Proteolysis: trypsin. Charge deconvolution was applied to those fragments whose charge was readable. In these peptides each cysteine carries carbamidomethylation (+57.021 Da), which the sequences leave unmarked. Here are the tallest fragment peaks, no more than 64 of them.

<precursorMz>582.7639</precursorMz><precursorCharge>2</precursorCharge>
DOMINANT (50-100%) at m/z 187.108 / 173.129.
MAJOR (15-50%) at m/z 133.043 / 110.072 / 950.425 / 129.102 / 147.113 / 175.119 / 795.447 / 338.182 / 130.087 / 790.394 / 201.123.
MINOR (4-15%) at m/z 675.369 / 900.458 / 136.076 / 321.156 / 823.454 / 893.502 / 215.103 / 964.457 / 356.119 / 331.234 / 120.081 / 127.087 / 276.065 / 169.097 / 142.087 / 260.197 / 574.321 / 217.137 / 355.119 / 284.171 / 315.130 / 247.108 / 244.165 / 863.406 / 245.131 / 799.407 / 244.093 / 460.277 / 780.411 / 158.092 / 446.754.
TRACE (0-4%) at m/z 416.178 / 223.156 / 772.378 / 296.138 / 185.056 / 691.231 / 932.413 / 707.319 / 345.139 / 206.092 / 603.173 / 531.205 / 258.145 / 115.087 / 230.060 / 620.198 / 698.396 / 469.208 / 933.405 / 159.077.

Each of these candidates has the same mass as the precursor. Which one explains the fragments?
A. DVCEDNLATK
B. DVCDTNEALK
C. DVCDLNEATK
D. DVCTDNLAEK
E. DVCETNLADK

B, peptide DVCDTNEALK. b and y ions that find a matching peak: 4 for A, 9 for B, 6 for C, 6 for D and 4 for E.

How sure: 99%
Ion assignments: 187.11 = a2 | 133.04 = C(cam) immonium | 950.43 = y8 | 129.10 = y1-H2O | 147.11 = y1 | 130.09 = y1-NH3 | 790.39 = y7 | 675.37 = y6 | 215.10 = b2 | 331.23 = y3 | 260.20 = y2 | 574.32 = y5 | 315.13 = internal-NEA | 460.28 = y4 | 416.18 = internal-TNEA | 772.38 = y7-H2O | 932.41 = y8-H2O | 345.14 = internal-TNE | 933.41 = y8-NH3